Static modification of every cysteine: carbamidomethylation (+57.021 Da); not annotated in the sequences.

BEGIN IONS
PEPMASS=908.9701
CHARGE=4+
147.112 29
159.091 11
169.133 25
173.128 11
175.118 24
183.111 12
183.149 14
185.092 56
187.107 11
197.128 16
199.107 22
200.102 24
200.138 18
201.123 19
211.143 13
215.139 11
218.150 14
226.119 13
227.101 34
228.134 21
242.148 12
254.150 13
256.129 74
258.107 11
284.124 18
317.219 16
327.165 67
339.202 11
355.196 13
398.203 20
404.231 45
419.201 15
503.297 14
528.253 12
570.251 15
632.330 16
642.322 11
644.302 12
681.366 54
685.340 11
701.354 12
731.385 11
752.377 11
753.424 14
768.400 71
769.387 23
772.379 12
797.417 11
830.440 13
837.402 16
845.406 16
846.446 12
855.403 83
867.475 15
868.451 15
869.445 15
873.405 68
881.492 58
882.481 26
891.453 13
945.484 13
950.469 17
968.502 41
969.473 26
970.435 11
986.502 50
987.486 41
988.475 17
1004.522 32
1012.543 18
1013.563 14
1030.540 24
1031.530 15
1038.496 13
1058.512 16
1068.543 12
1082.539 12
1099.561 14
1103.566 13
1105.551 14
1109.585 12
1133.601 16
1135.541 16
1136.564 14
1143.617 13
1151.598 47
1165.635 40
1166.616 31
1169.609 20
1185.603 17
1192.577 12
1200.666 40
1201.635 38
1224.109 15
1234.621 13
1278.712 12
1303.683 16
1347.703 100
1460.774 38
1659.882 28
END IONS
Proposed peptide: LPSGLGCSTILSPEGSAQFAAQIFGLYNHLVWAK (prob. 0.99)
Mods: only the fixed ones
Chemical formula: C167H254N42O47S
Monoisotopic mass: 3631.8497 Da
Bond coverage: 18 of 33
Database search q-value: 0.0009
Neutral mass: 3631.851 Da
Order not shown by the fragments: L1-P2, S3-G4, L5-C7, P13-A20, A21-I23, N28-L30
Peak labels: y11 = 1347.70, b9-H2O = 855.40, b9 = 873.41, b10 = 986.50, y3 = 404.23, b10-H2O = 968.50, y10 = 1200.67, y21-H2O++ = 1166.62, y1 = 147.11, y14 = 1659.88, y8 = 1030.54, int. GLG = 228.13, y2-NH3 = 201.12, int. PEG = 284.12, y2-H2O = 200.14, y7 = 867.48, y22++ = 1224.11, int. PEGSAQ = 570.25, a2 = 183.15, y2 = 218.15, y4 = 503.30, b11 = 1099.56, y9 = 1143.62, b2 = 211.14, y14++ = 830.44, b4 = 355.20, b8 = 772.38, int. LYNH = 528.25, immonium W = 159.09, b7 = 685.34

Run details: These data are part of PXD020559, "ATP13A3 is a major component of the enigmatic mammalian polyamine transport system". Sample source (organism): Cricetulus griseus. Sample conditions: strain: CHO cells; material: cells; extract: membrane fraction. The protein sample was treated with trypsin for digestion. Run on Q Exactive HF. Fragment m/z values are singly charged equivalents where a charge could be assigned, and as recorded otherwise.